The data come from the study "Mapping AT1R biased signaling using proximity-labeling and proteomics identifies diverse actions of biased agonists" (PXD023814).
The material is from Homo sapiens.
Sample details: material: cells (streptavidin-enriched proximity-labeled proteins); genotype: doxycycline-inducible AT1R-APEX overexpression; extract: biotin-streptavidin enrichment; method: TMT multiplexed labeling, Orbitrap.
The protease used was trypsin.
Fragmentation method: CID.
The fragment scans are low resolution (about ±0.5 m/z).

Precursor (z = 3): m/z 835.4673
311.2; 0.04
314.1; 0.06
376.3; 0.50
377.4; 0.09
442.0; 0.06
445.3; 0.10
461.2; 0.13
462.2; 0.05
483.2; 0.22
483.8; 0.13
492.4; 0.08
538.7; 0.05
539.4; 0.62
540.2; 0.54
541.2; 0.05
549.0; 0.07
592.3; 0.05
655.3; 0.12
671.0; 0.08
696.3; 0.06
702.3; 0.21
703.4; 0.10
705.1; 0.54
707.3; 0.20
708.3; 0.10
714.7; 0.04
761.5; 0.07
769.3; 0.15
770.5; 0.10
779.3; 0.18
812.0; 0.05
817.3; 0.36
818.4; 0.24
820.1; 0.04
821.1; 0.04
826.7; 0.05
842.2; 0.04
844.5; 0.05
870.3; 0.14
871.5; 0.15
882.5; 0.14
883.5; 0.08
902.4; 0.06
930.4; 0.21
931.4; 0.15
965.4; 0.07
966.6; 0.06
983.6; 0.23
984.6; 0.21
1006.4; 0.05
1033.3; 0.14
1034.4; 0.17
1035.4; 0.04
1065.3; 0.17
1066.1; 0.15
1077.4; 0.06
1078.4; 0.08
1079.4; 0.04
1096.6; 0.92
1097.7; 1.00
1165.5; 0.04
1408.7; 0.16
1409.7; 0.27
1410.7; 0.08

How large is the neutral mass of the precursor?
That works out to 2503.380 Da: (m/z − 1.00728) × 3.

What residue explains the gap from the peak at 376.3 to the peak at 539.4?
Subtraction gives 163.1, which matches the residue mass of tyrosine (Y) (163.1).

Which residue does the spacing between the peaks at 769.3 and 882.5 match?
The spacing comes out at 113.2. That corresponds to leucine or isoleucine (L/I), residue mass 113.1.

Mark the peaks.
376.3 [y(1) +K(tmt)], 539.4 [y(2) +Y], 702.3 [y(3) +Y], 817.3 [y(4) +D], 930.4 [y(5) +I], 1077.4 [y(6) +F], 1408.7 [y(9) +PFS], 705.1 [y(9)^2+], 761.5 [y(10)^2+ +L], 812.0 [y(11)^2+ +T], 445.3 [b(2) +(tmt)-TN], 655.3 [b(4) +PL], 769.3 [b(5) +N], 882.5 [b(6) +I], 1096.6 [b(8) +TL], 549.0 [b(8)^2+], 671.0 [b(10)^2+ +PF], 714.7 [b(11)^2+ +S], 844.5 [b(13)^2+ +FI], 1065.3 [b(16)^2+ +DYY], 965.4 [b(7)-H2O], 1409.7 [b(11)-H2O], 983.6 [b(7) or b(15)^2+], 377.4 [y(1) 13C], 703.4 [y(3) 13C], 818.4 [y(4) 13C], 883.5 [b(6) 13C], 931.4 [y(5) 13C]

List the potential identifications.
(tmt)-TNPLNITLPFSFIDYYK(tmt) - 0.99

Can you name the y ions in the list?
y1, y2, y3, y4, y5, y6, y9, y10 and y11.

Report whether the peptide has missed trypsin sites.
There are none.

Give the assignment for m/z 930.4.
m/z 930.4 corresponds to y(5), i.e. the last 5 residues (IDYYK), charge 1+.

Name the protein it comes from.
Heat shock 70 kDa protein 12A (HSPA12A, O43301), residues 398 to 414.